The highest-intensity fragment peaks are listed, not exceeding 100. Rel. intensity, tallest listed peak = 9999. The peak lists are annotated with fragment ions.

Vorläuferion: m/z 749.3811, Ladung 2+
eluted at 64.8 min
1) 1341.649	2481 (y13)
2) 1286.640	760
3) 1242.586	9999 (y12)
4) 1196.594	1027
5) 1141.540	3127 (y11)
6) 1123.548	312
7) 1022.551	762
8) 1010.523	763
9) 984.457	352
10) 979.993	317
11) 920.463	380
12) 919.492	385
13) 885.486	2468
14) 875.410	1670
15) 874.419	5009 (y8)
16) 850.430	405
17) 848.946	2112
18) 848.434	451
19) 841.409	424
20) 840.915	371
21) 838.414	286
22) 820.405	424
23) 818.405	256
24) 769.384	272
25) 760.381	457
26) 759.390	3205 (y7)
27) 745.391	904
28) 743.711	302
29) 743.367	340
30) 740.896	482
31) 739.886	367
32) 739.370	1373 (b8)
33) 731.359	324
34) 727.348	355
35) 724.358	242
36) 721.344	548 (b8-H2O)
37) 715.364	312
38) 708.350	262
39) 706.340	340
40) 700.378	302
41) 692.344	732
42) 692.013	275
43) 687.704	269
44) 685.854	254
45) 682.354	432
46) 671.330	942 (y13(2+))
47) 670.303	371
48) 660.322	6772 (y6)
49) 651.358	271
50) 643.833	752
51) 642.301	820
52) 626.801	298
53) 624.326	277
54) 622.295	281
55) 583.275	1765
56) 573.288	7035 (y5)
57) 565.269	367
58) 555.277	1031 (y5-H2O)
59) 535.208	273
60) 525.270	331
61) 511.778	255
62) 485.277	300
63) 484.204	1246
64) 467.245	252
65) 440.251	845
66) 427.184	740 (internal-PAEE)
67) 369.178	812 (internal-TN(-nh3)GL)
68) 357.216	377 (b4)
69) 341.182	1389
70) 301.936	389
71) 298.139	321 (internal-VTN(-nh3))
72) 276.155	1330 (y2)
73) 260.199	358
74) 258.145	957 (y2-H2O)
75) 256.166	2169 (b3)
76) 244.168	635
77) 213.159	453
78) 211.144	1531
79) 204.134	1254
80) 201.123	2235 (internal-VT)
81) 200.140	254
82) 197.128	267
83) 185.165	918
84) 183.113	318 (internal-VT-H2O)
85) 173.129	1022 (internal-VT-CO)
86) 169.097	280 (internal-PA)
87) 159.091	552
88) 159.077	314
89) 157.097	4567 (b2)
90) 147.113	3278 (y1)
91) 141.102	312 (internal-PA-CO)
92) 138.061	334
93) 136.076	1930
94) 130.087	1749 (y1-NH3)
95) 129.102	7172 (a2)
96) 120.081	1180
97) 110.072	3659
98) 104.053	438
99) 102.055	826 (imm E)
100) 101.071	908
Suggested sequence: GVVTN(-nh3)GLDVSPAEEK, probability 0.70
Observed mass: 1496.748 Da

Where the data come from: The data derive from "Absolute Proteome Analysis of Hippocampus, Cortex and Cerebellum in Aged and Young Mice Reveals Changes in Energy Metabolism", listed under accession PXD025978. Sample from Mus musculus. Protein cleavage by trypsin. The mass spectrometer used was Q Exactive HF, with HCD as the fragmentation method.